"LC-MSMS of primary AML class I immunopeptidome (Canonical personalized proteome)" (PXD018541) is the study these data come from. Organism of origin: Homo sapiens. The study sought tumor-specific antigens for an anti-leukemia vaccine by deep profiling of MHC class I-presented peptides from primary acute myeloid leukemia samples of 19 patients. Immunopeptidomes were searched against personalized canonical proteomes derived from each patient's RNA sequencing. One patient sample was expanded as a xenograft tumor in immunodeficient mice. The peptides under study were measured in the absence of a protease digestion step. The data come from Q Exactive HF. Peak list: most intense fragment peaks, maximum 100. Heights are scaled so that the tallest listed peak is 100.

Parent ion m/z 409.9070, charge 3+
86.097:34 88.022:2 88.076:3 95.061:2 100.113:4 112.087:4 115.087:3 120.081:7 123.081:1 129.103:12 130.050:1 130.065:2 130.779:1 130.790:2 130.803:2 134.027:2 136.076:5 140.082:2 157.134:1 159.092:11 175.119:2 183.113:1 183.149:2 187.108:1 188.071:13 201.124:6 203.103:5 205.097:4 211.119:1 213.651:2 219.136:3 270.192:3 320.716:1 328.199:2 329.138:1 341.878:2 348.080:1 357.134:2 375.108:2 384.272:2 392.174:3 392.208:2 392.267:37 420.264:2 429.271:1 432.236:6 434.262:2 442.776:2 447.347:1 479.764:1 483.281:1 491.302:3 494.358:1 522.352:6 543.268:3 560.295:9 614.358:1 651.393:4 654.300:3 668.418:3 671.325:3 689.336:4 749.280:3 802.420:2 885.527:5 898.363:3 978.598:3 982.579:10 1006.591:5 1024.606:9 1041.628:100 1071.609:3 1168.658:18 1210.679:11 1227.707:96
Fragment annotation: 205.097 (y1 +W) | 432.236 (y3 +AR) | 560.295 (y4 +Q) | 689.336 (y5 +E) | 802.420 (y6 +L) | 479.764 (y7^2 +R) | 1071.609 (y8 +I) | 270.192 (b2 +RI) | 213.651 (b3^2 +R) | 668.418 (b5 +LE) | 434.262 (b7^2 +QA) | 543.268 (y4-17) | 671.325 (y5-18) | 522.352 (b4-17) | 651.393 (b5-17) | 1006.591 (b8-17) | 614.358 (parent^2) | 1227.707 (parent) | 86.097 (immonium L/I) | 112.087 (immonium R-17) | 159.092 (immonium W)
Peptide candidates:
1) RIRLEQARW	secure, 99%
Mods: none
Elemental formula: C54H90N20O13
Theoretical neutral mass: 1226.6996 Da
Precursor mass error: -0.4 ppm
Intensity explained: 39%
Cleavages seen: 8 of 8
Species: Homo sapiens